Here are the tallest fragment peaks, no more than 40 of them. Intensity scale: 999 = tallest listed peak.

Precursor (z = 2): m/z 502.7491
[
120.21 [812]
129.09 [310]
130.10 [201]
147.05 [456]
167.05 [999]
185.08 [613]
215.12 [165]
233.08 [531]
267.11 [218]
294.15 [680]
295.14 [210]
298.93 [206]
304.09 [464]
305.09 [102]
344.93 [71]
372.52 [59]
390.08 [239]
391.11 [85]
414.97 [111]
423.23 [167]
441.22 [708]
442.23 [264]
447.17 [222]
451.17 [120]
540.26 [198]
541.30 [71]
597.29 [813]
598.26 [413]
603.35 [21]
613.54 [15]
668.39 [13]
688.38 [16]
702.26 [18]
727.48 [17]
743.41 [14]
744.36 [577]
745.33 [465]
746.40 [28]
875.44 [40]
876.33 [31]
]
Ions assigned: 147.05 -> y1; 294.15 -> y2; 441.22 -> y3; 540.26 -> y4; 597.29 -> y5; 744.36 -> y6; 372.52 -> y6(2+); 875.44 -> y7; 129.09 -> y1-H2O; 423.23 -> y3-H2O; 390.08 -> b3-H2O; 447.17 -> b4-H2O; 233.08 -> a2; 120.21 -> immonium F; 391.11 -> b3-H2O+i; 442.23 -> y3+i; 541.30 -> y4+i; 598.26 -> y5+i
Interpretation: EMFGVFFK (prob. 99%)
Mods: none | Mass error: -0.1 ppm | Matched intensity: 62% | Observed mass: 1003.484 Da | Order not shown by the fragments: none

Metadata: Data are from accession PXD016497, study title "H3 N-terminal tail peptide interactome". The sample was prepared from Xenopus laevis. Sample details: material: egg extract; extract: biotinylated H3.3 N-terminal tail peptide pull-down, streptavidin beads. The protein sample was treated with trypsin for digestion. Acquisition details: instrument Orbitrap Fusion, fragmentation HCD. Fragment m/z values are accurate only to about 0.5.